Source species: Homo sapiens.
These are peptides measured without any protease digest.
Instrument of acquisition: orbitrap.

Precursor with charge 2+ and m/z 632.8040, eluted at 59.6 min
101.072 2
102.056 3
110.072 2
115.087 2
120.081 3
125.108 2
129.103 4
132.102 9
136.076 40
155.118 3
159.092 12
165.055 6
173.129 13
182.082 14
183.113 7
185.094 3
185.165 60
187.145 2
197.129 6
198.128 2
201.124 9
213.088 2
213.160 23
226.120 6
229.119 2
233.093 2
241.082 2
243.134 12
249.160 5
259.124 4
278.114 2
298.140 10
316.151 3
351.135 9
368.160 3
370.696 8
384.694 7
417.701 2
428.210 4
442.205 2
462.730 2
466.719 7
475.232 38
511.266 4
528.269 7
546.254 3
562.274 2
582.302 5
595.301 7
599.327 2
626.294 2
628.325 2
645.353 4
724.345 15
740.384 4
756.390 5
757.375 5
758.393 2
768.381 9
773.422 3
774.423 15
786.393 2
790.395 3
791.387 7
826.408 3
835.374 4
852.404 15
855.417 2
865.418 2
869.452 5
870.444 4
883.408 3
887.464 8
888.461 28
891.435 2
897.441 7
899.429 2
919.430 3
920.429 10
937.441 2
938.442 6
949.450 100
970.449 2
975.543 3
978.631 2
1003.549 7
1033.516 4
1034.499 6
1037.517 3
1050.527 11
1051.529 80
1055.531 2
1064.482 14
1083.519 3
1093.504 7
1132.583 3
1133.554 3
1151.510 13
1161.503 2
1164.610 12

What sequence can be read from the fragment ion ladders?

The precursor's neutral mass is 1263.593 Da, given m/z 632.8040 and charge 2+.

y-ion ladder, read starting at the C-terminus, from H2O plus a proton (19.018):
y1 182.082: +163.064 = Y
y2 368.160: +186.078 = W
y4 595.301: +227.141 = a gap, perhaps A + R, or L/I + N, or Q + V
y5 724.345: +129.044 = E
y6 852.404: +128.059 = Q
y7 949.450: +97.046 = P
y8 1064.482: +115.032 = D
y9 1151.510: +87.028 = S
Gap from the last y ion to MH+: 113.09 = L/I

Reading the b ions from the N-terminus, with a proton (1.007) as the start:
b2 201.124: +200.117 = a gap, perhaps L/I + S, or T + V
b3 316.151: +115.027 = D
b ion 826.408: +510.257 = an unassigned stretch
b ion 897.441: +71.033 = A
b ion 1083.519: +186.078 = W
MH+ - H2O - last b ion: 163.07 = Y

From b 826.408, y 595.301 and the neutral mass: 156.10 = R

The matched sequence, LSDPQERAWY, has a theoretical mass of 1263.588 Da. The mass differences alone cannot distinguish L from I.

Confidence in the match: almost certain
Matched peaks:
949.450 y7
136.076 imm(Y)
475.232 y7²⁺
852.404 y6
724.345 y5
182.082 y1
1064.482 y8
173.129 a2
1151.510 y9
159.092 imm(W)
298.140 b3-H2O
768.381 internal PQERAW
201.124 b2
466.719 y7-NH3²⁺
897.441 b8
183.113 b2-H2O
595.301 y4
869.452 a8
582.302 internal PQERA
835.374 y6-NH3
511.266 internal PQER
102.056 imm(E)
316.151 b3
826.408 b7
1083.519 b9
368.160 y2
1055.531 a9
101.072 imm(Q)
417.701 y6-H2O²⁺
Likely interfering peptide: VLYNQRVEEI/2 at m/z 631.84, with y1 132.102, b2 213.160, y6 773.422, b6 774.423, y7 887.464, y8 1050.527